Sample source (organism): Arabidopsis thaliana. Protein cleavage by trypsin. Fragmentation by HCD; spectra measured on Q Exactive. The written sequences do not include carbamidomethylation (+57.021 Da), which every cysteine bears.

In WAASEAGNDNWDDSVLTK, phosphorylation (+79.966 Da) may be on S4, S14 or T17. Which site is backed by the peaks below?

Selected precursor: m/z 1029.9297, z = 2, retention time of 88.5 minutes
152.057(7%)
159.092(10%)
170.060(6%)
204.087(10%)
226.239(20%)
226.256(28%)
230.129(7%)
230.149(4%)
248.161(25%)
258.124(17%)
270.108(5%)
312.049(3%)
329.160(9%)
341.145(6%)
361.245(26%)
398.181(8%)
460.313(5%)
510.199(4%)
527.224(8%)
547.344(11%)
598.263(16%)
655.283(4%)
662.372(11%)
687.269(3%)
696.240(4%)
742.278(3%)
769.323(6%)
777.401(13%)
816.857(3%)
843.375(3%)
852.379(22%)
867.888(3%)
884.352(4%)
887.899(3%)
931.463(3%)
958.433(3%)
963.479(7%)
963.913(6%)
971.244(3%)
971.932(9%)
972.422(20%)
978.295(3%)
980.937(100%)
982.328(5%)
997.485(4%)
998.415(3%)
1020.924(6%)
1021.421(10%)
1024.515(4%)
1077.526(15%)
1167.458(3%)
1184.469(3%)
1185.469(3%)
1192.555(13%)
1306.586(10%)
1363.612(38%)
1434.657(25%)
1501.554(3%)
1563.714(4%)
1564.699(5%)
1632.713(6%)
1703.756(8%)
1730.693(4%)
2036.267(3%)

ion(s): y9 at 1077.526, y12 at 1363.612 and y13 at 1434.657 | fits: S4 | does not fit: S14. y2 at 248.161, y3 at 361.245 and y12 at 1363.612 can be matched with the modification on S4, but not with it on T17. Position of the modification: S4. Written out: WAAS(+79.97)EAGNDNWDDSVLTK.

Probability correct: 99%
Interpreted peaks: 159.09 [immonium W], 230.13 [a2], 230.15 [y2-H2O], 248.16 [y2], 258.12 [b2], 329.16 [b3], 361.25 [y3], 398.18 [b4-H3PO4], 460.31 [y4], 527.22 [b5-H3PO4], 547.34 [y5], 598.26 [b6-H3PO4], 655.28 [b7-H3PO4], 662.37 [y6], 696.24 [b6], 769.32 [b8-H3PO4], 777.40 [y7], 816.86 [y15-H3PO4^2], 852.38 [y16-H3PO4^2], 884.35 [b9-H3PO4], 887.90 [y17-H3PO4^2], 963.48 [y8], 980.94 [parent-H3PO4^2], 982.33 [b9], 1020.92 [parent-H2O^2], 1021.42 [parent-NH3^2], 1077.53 [y9], 1184.47 [b11-H3PO4], 1185.47 [b11-H3PO4 iso1], 1192.56 [y10], 1306.59 [y11], 1363.61 [y12], 1434.66 [y13], 1501.55 [b14-H3PO4], 1632.71 [y15-H3PO4], 1703.76 [y16-H3PO4], 1730.69 [y15]